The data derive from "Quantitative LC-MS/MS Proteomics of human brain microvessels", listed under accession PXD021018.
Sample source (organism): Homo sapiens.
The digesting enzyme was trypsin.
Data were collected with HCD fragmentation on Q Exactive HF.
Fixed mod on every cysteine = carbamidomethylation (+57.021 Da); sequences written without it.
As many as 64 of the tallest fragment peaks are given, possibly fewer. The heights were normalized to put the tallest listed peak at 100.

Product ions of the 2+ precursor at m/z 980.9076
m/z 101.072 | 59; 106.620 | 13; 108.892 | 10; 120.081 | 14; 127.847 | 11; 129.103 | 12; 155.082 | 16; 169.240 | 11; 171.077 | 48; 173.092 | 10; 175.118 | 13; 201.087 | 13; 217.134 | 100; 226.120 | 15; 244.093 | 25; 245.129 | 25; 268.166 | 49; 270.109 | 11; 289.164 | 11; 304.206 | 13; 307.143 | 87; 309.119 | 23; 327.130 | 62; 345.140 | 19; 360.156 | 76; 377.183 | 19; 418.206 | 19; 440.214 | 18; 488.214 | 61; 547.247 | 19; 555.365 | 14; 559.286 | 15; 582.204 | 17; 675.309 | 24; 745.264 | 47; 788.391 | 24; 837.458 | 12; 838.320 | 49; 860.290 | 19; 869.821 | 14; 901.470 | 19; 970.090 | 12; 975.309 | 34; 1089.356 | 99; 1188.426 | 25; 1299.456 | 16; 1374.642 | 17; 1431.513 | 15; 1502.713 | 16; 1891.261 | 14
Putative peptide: ATIPFDQVNDDYCDCK, probability 0.99
Modified residues: only the fixed ones
Formula: C82H121N21O31S2
Calculated monoisotopic mass: 1959.7979 Da
Bonds covered: 10 of 15
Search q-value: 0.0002
Measured neutral mass: 1959.801 Da
Cleavage: one end was not made by the enzyme
Order taken from the database: A1-T2, P4-F5, D6-Q7, C13-D14, C15-K16
Interpreted peaks: 1089.36 (y8) | 307.14 (y2) | 360.16 (internal-PFD) | 488.21 (internal-PFDQ) | 101.07 (immonium Q) | 838.32 (y13++) | 268.17 (b3-H2O) | 745.26 (y5) | 975.31 (y7) | 1188.43 (y9) | 860.29 (y6) | 582.20 (y4) | 155.08 (b2-H2O) | 1299.46 (y10-NH3) | 1431.51 (y11) | 120.08 (immonium F) | 129.10 (y1-H2O) | 173.09 (b2)